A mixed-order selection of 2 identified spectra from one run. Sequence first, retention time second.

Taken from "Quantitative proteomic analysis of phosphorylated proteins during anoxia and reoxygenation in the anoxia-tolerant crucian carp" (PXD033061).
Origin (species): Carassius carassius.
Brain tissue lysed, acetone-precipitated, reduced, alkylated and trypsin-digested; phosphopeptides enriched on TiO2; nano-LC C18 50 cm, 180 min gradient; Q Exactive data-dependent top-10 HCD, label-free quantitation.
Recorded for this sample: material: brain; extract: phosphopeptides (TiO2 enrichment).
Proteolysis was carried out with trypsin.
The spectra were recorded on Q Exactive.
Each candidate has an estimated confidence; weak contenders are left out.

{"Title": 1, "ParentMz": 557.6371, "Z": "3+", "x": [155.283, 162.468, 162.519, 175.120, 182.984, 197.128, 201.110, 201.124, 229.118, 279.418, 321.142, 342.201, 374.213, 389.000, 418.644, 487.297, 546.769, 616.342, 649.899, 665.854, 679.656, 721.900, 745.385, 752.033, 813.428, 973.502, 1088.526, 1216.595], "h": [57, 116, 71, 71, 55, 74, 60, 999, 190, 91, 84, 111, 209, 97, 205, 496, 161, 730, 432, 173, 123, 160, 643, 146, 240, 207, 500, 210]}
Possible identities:
1. DILLKDDLEEIQAR: 99%
Assigned peaks: 175.120 = y1; 201.124 = a2; 229.118 = b2; 342.201 = b3; 374.213 = y3; 487.297 = y4; 616.342 = y5; 721.900 = y12^2; 745.385 = y6; 813.428 = b7; 973.502 = y8; 1088.526 = y9; 1216.595 = y10
Elution time: 102.5 minutes

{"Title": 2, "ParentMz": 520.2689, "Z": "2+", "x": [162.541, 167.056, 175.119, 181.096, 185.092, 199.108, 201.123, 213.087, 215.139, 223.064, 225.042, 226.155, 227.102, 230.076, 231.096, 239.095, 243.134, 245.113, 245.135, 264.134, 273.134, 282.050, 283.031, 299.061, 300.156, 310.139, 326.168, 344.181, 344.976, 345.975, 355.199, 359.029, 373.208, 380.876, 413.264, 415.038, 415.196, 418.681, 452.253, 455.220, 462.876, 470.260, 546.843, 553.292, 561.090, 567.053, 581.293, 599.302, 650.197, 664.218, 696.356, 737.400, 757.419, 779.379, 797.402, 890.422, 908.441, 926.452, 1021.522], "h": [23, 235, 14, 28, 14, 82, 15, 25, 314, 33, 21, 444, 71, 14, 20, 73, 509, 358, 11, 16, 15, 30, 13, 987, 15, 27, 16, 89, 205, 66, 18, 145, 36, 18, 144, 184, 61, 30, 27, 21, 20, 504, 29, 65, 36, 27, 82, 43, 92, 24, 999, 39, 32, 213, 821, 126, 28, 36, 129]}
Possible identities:
1. IETPEPKPE: 99%
Assigned peaks: 181.096 = int. TP-H2O; 199.108 = int. TP; 213.087 = int. ET-H2O; 215.139 = a2; 226.155 = int. PK; 227.102 = y2-H2O; 231.096 = int. ET; 243.134 = b2; 245.113 = y2; 300.156 = y5^2; 326.168 = b3-H2O; 344.181 = b3; 355.199 = y3-H2O; 373.208 = y3; 452.253 = y4-H2O; 470.260 = y4; 581.293 = y5-H2O; 599.302 = y5; 696.356 = y6; 797.402 = y7; 908.441 = y8-H2O; 926.452 = y8
Elution time: 24.0 minutes